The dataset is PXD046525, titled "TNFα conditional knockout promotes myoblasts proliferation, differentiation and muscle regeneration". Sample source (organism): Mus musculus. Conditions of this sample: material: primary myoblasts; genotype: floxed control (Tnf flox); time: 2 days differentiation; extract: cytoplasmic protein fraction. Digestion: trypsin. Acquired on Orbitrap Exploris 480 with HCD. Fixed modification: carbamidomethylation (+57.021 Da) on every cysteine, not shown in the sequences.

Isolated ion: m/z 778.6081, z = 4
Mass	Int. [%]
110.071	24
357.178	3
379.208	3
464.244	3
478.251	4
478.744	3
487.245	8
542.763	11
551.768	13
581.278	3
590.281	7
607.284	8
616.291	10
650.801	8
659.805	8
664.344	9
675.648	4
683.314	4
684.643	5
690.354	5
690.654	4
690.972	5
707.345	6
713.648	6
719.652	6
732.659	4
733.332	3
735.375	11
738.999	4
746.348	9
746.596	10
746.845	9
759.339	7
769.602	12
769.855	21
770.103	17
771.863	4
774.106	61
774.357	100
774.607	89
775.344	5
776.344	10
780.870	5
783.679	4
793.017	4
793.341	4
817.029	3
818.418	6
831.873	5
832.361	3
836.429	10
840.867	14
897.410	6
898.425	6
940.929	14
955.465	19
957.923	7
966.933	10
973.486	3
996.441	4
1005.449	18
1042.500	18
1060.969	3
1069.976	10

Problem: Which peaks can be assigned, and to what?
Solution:
110.071: Imm-H
357.178: internal AGEV
379.208: y3
487.245: b8^2
542.763: b9-H2O^2
551.768: b9^2
581.278: y11-H2O^2
590.281: y11^2
607.284: b10-H2O^2
616.291: b10^2
650.801: b11-H2O^2
659.805: b11^2
664.344: y6
683.314: y13^2
690.354: b6-H2O
690.654: b18^3
707.345: b12-H2O^2
713.648: y20^3
719.652: b19^3
735.375: y7
746.348: y27^4
746.596: y27^4+i
746.845: y27^4+2i
759.339: y21^3
771.863: b13-H2O^2
774.106: p-H2O^4
774.357: p-NH3^4
774.607: p-NH3^4+i
776.344: y15^2
780.870: b13^2
793.017: b21^3
818.418: b7-H2O
831.873: y16-H2O^2
832.361: y16-NH3^2
836.429: b7
840.867: y16^2
897.410: y17^2
940.929: y18^2
955.465: y9
957.923: b17-H2O^2
966.933: b17^2
973.486: b8
996.441: y19-H2O^2
1005.449: y19^2
1042.500: y10
1060.969: y20-H2O^2
1069.976: y20^2

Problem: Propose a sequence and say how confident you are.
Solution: EPERPVQHEESIEGEADHSGYAGEVGFR
Posterior probability: 0.99
Other candidates: none